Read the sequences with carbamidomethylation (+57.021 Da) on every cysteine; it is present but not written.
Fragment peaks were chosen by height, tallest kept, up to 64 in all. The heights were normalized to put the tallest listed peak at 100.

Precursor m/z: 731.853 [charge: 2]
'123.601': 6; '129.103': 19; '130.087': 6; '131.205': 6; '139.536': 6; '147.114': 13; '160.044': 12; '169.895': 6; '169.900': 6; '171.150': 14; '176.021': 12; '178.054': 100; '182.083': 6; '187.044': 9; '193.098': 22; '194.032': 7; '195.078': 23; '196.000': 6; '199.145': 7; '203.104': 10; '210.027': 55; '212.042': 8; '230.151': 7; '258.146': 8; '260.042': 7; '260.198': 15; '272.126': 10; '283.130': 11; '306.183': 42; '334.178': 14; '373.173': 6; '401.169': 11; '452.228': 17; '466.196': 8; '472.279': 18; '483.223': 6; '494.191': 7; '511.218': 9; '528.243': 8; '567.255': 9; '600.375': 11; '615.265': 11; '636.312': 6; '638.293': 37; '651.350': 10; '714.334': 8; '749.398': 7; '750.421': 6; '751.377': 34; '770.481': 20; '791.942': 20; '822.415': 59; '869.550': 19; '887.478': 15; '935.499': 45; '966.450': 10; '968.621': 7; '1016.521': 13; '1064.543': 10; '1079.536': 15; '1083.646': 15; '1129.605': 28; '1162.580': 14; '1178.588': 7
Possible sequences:
- VVGENHICGITTY 90%
PTMs: only the fixed ones
Bond coverage: 7 of 12
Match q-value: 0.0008
Observed mass: 1461.691 Da
Peptide ends: one end was not made by the enzyme
Fragment ions: 182.08: y1, 283.13: y2, 199.15: b2, 636.31: b6, 749.40: b7, 966.45: b9, 1079.54: b10, 1162.58: b11-H2O, 171.15: a2

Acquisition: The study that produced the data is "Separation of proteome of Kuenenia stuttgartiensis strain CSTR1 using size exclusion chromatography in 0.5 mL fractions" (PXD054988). The sample comes from Candidatus Kuenenia stuttgartensis. The digesting enzyme was trypsin. Spectra were acquired by HCD fragmentation; the instrument was Orbitrap Fusion.